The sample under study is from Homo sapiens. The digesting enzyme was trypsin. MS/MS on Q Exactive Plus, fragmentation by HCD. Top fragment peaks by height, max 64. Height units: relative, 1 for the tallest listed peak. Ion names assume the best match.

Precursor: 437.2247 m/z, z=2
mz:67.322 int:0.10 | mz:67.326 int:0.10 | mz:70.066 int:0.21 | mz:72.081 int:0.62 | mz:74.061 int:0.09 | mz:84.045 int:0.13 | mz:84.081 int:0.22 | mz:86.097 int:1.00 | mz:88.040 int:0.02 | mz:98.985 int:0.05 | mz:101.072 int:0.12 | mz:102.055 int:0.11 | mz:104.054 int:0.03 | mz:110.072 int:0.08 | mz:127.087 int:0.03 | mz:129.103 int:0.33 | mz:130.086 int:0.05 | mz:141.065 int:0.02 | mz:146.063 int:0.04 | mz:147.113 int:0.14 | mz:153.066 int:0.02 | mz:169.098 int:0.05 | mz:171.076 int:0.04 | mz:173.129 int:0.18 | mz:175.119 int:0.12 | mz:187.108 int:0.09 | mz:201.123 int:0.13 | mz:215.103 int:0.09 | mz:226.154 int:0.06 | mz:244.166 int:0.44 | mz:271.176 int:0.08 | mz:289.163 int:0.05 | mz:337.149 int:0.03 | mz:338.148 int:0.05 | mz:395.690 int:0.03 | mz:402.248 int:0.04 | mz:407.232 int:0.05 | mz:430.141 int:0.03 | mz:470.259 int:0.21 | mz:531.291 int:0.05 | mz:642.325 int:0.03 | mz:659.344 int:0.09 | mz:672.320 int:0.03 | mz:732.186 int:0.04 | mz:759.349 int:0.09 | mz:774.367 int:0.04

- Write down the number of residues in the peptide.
  Length: 7 residues.

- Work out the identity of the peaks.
  Imm-V = 72.081; Imm-E-H2O = 84.045; Imm-L/I = 86.097; Imm-D = 88.040; Imm-Q = 101.072; Imm-E = 102.055; y1 = 175.119; a2 = 187.108; b2 = 215.103; y2 = 289.163; y3 = 402.248; y4 = 531.291; y5-NH3 = 642.325; y5 = 659.344; y6 = 774.367

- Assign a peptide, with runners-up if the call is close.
  1. VDQEINR (fairly high)

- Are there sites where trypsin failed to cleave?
  None.

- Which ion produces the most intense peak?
  m/z 86.097 corresponds to Imm-L/I, i.e. the immonium ion of leucine or isoleucine.